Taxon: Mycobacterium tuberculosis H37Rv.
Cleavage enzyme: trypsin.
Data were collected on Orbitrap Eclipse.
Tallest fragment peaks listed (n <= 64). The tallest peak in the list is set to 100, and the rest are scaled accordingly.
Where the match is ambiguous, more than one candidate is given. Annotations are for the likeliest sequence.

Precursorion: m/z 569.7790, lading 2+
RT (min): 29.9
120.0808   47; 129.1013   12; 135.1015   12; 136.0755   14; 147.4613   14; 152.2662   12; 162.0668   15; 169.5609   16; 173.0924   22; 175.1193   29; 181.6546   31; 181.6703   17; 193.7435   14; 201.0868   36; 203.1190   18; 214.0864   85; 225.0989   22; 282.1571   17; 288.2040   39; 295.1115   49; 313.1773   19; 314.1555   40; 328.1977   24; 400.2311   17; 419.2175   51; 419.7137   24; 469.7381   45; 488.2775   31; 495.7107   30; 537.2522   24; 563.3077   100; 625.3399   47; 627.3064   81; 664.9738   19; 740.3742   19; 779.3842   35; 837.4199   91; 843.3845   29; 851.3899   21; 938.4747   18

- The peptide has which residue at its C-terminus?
  Residue: arginine (R).

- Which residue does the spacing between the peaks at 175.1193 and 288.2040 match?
  Gap of 113.0847 observed, consistent with residue mass 113.0841 for leucine or isoleucine (L/I).

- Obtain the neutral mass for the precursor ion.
  Neutral mass: 1137.543 Da; formula: (m/z − 1.00728) × 2.

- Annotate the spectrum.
  173.0924 a2; 175.1193 y1; 201.0868 b2; 288.2040 y2; 313.1773 y5^2+; 419.2175 y7^2+; 469.7381 y8^2+; 488.2775 y4; 625.3399 y5; 740.3742 y6; 837.4199 y7; 938.4747 y8

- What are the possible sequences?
  AETPDHAELR [near certain, 99%]

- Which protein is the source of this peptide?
  Probable PhiRv1 phage protein (Rv1580c, O06610), residues 2 to 11.

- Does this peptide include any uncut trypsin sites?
  Count: 0.

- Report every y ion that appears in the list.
  y1, y2, y4, y5, y6, y7 and y8.

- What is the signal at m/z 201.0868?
  The ion at m/z 201.0868 is b2, corresponding to the first 2 residues (AE), charge 1+.